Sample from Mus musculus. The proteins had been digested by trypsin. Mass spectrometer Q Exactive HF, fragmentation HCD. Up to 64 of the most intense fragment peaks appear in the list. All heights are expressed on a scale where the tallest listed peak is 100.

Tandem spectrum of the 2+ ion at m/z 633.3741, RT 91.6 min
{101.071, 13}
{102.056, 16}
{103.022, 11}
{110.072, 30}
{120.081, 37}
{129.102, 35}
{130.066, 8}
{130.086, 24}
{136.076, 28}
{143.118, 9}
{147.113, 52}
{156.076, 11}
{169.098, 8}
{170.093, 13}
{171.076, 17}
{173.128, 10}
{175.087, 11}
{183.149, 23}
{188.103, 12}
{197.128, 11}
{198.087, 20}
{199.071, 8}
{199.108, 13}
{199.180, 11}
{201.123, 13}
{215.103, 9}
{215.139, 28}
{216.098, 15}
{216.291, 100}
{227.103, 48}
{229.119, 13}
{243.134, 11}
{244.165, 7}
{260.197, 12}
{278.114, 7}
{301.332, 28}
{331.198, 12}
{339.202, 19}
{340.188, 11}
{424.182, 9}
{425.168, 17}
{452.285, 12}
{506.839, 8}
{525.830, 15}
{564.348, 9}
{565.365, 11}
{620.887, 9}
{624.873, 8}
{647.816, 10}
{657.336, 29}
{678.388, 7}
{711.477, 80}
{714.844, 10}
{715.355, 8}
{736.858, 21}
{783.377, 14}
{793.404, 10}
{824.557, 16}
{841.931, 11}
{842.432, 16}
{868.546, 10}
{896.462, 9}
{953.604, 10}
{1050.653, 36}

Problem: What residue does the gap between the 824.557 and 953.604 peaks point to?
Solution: Gap of 129.047 observed, consistent with residue mass 129.043 for glutamate (E).

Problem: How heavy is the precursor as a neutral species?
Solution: 1264.734 Da = 2 × (m/z − 1.00728).

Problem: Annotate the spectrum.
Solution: a1 (101.071), Imm-E (102.056), y1-H2O (129.102), y1-NH3 (130.086), y1 (147.113), a2 (188.103), b2-H2O (198.087), b2-NH3 (199.071), b2 (216.098), y2 (260.197), internal PLQ (339.202), internal PEI (340.188), b4-H2O (424.182), b4-NH3 (425.168), internal IPLQ (452.285), y9++ (525.830), y6 (711.477), y7 (824.557), y8 (953.604), y9 (1050.653)

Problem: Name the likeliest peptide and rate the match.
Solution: QSPEIPLQILK
Conf.: 99%